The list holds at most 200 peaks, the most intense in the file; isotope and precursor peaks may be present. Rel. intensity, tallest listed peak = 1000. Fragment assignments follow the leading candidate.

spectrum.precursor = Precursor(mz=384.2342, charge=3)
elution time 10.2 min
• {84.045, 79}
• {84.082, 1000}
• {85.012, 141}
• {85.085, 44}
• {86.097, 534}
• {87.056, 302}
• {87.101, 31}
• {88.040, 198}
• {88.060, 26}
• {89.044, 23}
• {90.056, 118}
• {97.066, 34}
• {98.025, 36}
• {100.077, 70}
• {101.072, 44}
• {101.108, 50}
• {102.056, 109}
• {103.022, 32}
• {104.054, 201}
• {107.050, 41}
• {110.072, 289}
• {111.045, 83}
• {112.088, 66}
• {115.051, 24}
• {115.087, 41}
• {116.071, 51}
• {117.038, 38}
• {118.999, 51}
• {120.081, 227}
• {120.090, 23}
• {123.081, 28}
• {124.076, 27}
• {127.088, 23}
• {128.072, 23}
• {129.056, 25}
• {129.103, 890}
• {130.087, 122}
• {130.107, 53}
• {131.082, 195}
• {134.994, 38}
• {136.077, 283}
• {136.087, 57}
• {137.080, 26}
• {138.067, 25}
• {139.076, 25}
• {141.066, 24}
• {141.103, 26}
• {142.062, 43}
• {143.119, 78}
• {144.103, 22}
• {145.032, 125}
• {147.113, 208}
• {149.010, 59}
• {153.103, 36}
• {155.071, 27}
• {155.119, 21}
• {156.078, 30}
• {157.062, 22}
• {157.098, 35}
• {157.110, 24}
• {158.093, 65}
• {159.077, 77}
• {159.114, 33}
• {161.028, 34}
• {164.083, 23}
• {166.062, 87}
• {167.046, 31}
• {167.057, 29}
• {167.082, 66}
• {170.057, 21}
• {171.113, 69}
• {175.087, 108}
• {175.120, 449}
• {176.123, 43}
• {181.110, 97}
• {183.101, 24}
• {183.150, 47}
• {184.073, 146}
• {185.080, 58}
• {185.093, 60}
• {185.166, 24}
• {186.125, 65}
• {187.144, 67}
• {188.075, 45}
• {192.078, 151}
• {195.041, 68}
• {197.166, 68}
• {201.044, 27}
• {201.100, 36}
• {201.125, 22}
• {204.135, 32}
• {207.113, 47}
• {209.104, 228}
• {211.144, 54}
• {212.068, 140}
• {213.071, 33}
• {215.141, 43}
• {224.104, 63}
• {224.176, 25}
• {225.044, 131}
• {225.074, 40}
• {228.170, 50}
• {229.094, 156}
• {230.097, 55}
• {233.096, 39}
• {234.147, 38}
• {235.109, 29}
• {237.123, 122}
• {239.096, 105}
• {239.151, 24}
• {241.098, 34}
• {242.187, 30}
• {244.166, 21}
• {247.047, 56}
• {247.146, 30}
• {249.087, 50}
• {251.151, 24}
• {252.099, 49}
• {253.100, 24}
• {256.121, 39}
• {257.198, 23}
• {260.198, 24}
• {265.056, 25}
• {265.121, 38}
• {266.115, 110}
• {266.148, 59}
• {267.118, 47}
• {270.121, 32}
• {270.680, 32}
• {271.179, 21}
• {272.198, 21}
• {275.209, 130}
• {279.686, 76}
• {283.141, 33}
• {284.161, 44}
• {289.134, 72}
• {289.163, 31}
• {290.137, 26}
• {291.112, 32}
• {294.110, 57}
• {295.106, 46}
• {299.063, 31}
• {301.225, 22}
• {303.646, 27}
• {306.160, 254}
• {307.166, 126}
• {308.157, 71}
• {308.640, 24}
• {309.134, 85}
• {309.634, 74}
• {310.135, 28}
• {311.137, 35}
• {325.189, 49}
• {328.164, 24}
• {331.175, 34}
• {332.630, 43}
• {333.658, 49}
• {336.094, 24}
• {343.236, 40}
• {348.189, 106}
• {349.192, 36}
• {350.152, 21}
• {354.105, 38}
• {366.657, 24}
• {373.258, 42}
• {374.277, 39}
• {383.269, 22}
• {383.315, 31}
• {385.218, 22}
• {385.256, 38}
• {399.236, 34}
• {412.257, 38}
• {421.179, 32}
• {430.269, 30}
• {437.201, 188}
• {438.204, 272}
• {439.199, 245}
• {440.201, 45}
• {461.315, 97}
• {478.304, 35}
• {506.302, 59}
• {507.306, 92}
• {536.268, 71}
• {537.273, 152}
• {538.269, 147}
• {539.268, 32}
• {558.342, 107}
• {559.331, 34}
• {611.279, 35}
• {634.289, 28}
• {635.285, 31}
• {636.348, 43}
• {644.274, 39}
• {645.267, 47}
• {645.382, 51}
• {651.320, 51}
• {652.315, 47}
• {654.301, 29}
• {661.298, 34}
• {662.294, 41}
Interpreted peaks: 84.082 -> immonium K-NH3 | 129.103 -> y1-H2O | 86.097 -> immonium L/I | 136.077 -> immonium Y | 147.113 -> y1 | 275.209 -> y2 | 130.087 -> y1-NH3 | 461.315 -> y4 | 279.686 -> y5(2+) | 506.302 -> b4 | 130.107 -> y1-H2O+i | 101.108 -> a1 | 85.085 -> immonium K-NH3+i | 343.236 -> b3 | 374.277 -> y3 | 478.304 -> a4 | 270.680 -> y5-H2O(2+) | 87.101 -> immonium L/I+i | 242.187 -> b2 | 137.080 -> immonium Y+i | 224.176 -> b2-H2O | 257.198 -> y2-H2O | 271.179 -> y5-H2O(2+)+i
Plausible peptides:
1. KITYSPSVKK - 90%
Modifications: none | Theoretical neutral mass: 1149.6758 Da | Precursor mass error: +4.3 ppm | Intensity explained: 25% | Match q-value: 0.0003 | From protein: Hemerythrin HHE cation binding domain protein (KsCSTR_40340, Q1Q7N9) | Organism: Kuenenia stuttgartiensis

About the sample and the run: The study covers Candidatus Kuenenia stuttgartensis and Candidatus Brocadia sapporoensis. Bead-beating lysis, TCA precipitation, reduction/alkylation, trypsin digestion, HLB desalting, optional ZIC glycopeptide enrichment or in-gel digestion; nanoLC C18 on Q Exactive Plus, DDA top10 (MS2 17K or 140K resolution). Sample conditions: material: enrichment culture biomass. The proteins had been digested by trypsin. The method of fragmentation was HCD.